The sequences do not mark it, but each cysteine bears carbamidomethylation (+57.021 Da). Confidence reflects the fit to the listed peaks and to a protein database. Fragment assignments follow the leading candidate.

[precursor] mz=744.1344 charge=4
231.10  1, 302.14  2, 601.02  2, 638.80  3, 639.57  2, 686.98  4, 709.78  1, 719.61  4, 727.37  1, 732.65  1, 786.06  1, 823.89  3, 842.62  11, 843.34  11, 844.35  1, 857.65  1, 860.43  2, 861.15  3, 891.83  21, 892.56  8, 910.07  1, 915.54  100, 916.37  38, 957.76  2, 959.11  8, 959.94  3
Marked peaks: y17^2 = 957.76 | y17^3 = 638.80 | y23^3 = 842.62 | y24^3 +F = 891.83 | y25^3 +A = 915.54 | y26^3 +M = 959.11
Call: VMAFGNVELVPEKGEEKQNVAEMVVAR (fairly high, 90%)
Elemental formula: C129H213N35O41S2; Monoisotopic mass: 2972.5100 Da; Share of listed intensity explained: 62%; Backbone bonds with an ion: 5 of 26; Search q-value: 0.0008; Protein: Uncharacterized protein (CHLRE_11g477850v5, A0A2K3D8G2); Organism: Chlamydomonas reinhardtii; Observed mass: 2972.508 Da

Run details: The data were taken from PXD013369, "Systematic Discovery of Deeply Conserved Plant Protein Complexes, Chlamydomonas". Source organism: Chlamydomonas reinhardtii. Conditions of this sample: run type: fraction series; strain: UTEX 2337 (cell wall-less); material: whole cells; extract: nuclear extract (CelLytic PN kit); method: size exclusion fractionation (BioSep-SEC-s4000), Orbitrap Fusion; fraction: 27. The peptides come from proteins digested with trypsin. Fragment m/z values are accurate only to about 0.5.